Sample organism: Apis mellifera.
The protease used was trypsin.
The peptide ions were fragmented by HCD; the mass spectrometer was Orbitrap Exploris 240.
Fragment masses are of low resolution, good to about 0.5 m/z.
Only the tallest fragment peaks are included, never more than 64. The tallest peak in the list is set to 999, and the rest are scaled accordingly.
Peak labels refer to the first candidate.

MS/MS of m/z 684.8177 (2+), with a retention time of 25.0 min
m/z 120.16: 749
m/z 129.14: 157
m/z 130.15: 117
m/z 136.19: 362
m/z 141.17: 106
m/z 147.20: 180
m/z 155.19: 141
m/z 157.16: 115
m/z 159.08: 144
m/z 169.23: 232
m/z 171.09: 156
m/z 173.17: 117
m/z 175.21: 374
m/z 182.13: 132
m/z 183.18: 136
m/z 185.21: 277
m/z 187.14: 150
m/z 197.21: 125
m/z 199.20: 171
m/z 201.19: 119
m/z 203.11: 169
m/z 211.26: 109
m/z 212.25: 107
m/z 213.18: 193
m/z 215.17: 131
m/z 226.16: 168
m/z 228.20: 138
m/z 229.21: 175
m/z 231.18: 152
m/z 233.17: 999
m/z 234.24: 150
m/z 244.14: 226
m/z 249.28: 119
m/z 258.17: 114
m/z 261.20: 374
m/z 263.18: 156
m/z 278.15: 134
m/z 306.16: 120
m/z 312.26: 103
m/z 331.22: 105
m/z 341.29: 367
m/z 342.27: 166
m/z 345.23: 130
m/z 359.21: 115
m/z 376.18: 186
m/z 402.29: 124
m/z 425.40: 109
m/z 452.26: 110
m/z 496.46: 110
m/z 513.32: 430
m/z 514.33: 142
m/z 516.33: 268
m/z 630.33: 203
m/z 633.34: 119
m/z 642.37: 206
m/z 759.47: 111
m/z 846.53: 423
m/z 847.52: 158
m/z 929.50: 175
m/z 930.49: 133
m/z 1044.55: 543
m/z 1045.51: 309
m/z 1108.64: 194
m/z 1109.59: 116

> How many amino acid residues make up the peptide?
Length: 11 residues.

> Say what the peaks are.
175.21 (y1 +R); 306.16 (y2 +M); 516.33 (y4 +PI); 630.33 (y5 +N); 759.47 (y6 +E); 846.53 (y7 +S); 1108.64 (y9 +DM(ox)); 261.20 (b2 +FI); 376.18 (b3 +D); 157.16 (y1-18); 402.29 (y3-17); 233.17 (a2); 847.52 (y7 iso1); 1109.59 (y9 iso1)

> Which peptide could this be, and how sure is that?
FIDM(ox)SENPIMR (0.99)